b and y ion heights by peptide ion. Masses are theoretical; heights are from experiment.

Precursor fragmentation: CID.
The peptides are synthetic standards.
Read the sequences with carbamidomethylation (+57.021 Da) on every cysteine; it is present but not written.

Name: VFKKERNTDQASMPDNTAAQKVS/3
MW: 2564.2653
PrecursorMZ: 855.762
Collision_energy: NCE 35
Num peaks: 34
515.7618 7 y10²⁺
532.3090 12 y5
559.8013 22 b9²⁺
581.2820 3 y11²⁺
603.3461 3 y6
623.8306 7 b10²⁺
632.3766 5 b5
659.3491 18 b11²⁺
660.3167 20 y13²⁺
702.8651 20 b12²⁺
704.3937 5 y7
724.3459 5 y14²⁺
768.3854 100 b13²⁺
781.8594 10 y15²⁺
788.4777 22 b6
816.9117 5 b14²⁺
818.4366 10 y8
832.3832 5 y16²⁺
874.4252 15 b15²⁺
967.4553 5 y18²⁺
981.9705 7 b17²⁺
1003.5684 3 b8
1017.4891 22 b18²⁺
1030.5164 42 y10
1031.9766 32 y19²⁺
1053.0077 20 b19²⁺
1096.0240 7 y20²⁺
1117.0370 53 b20²⁺
1118.5953 32 b9
1160.0715 7 y21²⁺
1161.5569 10 y11
1181.0845 10 b21²⁺
1248.5889 7 y12
1535.7634 5 b13

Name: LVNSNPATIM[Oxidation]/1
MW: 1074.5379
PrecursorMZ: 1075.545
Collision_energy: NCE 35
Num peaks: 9
528.2776 4 b5
548.2748 61 y5
625.3304 1 b6
662.3178 13 y6
696.3675 14 b7
749.3498 3 y7
797.4152 23 b8
863.3928 9 y8
910.4993 100 b9

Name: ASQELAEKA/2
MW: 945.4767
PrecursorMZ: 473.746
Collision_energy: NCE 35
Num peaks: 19
159.0764 8 b2
218.1499 45 y2
266.1605 2 y5²⁺
287.1350 32 b3
330.6818 9 y6²⁺
347.1925 27 y3
394.7111 77 y7²⁺
416.1776 58 b4
418.2296 57 y4
429.2218 95 b8²⁺
438.2271 34 y8²⁺
529.2617 82 b5
531.3137 30 y5
600.2988 71 b6
660.3563 45 y6
729.3414 100 b7
788.4149 26 y7
857.4363 14 b8
875.4469 4 y8

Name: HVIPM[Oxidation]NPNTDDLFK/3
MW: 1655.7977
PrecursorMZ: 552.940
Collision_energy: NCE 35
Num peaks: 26
224.1394 4 b4²⁺
237.1346 2 b2
294.1812 11 y2
297.6570 18 b5²⁺
350.2187 25 b3
354.6785 29 b6²⁺
403.2049 5 b7²⁺
407.2653 3 y3
447.2714 2 b4
460.2263 4 b8²⁺
475.2349 100 y8²⁺
510.7502 5 b9²⁺
522.2922 4 y4
532.2563 14 y9²⁺
594.3068 19 b5
625.7772 1 b11²⁺
637.3192 7 y5
654.3005 17 y11²⁺
682.3192 7 b12²⁺
708.3497 66 b6
710.8425 5 y12²⁺
738.3668 15 y6
755.8534 13 b13²⁺
852.4098 4 y7
949.4625 23 y8
1063.5055 3 y9